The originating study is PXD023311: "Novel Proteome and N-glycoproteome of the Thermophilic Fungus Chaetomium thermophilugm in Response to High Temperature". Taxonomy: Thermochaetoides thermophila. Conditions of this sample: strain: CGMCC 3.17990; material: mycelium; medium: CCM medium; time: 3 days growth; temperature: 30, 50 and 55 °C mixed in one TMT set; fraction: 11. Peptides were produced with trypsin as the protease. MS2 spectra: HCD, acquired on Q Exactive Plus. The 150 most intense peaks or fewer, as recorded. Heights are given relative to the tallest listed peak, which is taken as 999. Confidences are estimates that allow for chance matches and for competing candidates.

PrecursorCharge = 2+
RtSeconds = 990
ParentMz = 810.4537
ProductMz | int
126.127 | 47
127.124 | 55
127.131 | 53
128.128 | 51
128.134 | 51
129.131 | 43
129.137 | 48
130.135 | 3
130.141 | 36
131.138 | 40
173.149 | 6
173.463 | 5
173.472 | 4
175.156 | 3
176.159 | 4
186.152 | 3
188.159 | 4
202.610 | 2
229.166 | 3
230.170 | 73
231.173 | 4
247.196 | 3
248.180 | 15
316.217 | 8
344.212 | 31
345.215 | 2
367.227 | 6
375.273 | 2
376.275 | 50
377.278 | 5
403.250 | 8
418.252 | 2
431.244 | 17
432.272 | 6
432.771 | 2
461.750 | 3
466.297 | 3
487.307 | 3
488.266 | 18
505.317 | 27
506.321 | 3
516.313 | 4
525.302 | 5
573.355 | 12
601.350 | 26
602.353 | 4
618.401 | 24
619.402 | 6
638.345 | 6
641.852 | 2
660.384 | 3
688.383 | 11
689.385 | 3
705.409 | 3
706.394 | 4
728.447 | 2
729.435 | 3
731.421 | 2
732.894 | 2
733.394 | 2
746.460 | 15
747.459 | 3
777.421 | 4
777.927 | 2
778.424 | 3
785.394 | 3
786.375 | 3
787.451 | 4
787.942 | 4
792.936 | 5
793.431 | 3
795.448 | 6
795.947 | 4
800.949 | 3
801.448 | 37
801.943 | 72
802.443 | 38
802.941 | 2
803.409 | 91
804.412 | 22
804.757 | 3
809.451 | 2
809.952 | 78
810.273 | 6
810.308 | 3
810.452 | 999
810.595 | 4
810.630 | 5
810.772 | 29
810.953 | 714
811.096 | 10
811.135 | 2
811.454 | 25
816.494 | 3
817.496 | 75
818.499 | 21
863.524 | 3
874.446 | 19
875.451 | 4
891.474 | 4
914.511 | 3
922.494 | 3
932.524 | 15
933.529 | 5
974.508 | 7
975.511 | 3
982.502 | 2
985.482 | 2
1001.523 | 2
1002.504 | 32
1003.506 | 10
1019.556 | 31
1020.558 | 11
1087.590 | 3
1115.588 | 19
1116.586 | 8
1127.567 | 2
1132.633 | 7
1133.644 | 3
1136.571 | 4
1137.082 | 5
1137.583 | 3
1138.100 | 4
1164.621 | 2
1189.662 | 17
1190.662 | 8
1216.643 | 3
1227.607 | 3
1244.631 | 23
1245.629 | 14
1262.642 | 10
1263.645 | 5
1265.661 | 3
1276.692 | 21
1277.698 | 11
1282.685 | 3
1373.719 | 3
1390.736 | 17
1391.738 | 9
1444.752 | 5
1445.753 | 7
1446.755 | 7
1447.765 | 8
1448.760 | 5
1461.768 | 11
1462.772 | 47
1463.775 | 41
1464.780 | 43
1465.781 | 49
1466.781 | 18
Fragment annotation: 126.127 [tag reporter] | 127.124 [tag reporter] | 127.131 [tag reporter] | 128.128 [tag reporter] | 128.134 [tag reporter] | 129.131 [tag reporter] | 129.137 [tag reporter] | 130.135 [tag reporter] | 130.141 [tag reporter] | 131.138 [tag reporter] | 230.170 [tag ion] | 231.173 [tag ion isotope] | 316.217 [a1] | 344.212 [b1] | 345.215 [b1 isotope] | 376.275 [y1] | 377.278 [y1 isotope] | 403.250 [a2] | 431.244 [b2] | 487.307 [y2-H2O] | 488.266 [b3] | 505.317 [y2] | 506.321 [y2 isotope] | 573.355 [a4] | 601.350 [b4] | 602.353 [b4 isotope] | 618.401 [y3] | 619.402 [y3 isotope] | 660.384 [a5] | 688.383 [b5] | 689.385 [b5 isotope] | 728.447 [y4-H2O] | 729.435 [y4-NH3] | 746.460 [y4] | 747.459 [y4 isotope] | 785.394 [b6-H2O] | 786.375 [b6-NH3] | 801.448 [parent-H2O²⁺] | 801.943 [parent-NH3²⁺] | 802.443 [parent-NH3²⁺ isotope] | 802.941 [parent-NH3²⁺ 2nd isotope] | 803.409 [b6] | 804.412 [b6 isotope] | 810.452 [parent²⁺] | 817.496 [y5] | 818.499 [y5 isotope] | 874.446 [b7] | 875.451 [b7 isotope] | 914.511 [y6-H2O] | 932.524 [y6] | 933.529 [y6 isotope] | 974.508 [a8] | 975.511 [a8 isotope] | 985.482 [b8-NH3] | 1002.504 [b8] | 1003.506 [b8 isotope] | 1019.556 [y7] | 1020.558 [y7 isotope] | 1087.590 [a9] | 1115.588 [b9] | 1116.586 [b9 isotope] | 1132.633 [y8] | 1133.644 [y8 isotope] | 1189.662 [y9] | 1190.662 [y9 isotope] | 1216.643 [a10] | 1227.607 [b10-NH3] | 1244.631 [b10] | 1245.629 [b10 isotope] | 1276.692 [y10] | 1277.698 [y10 isotope]
Assignment: [TMT6plex]-NSGLSDAQLEK[TMT6plex] (almost certain)
Formula: C63[13C]8H120N16[15N]2O24 | Monoisotopic mass: 1618.8932 Da | Intensity explained: 64% | Bonds covered: 10 of 10 | Precursor neutral mass: 1618.893 Da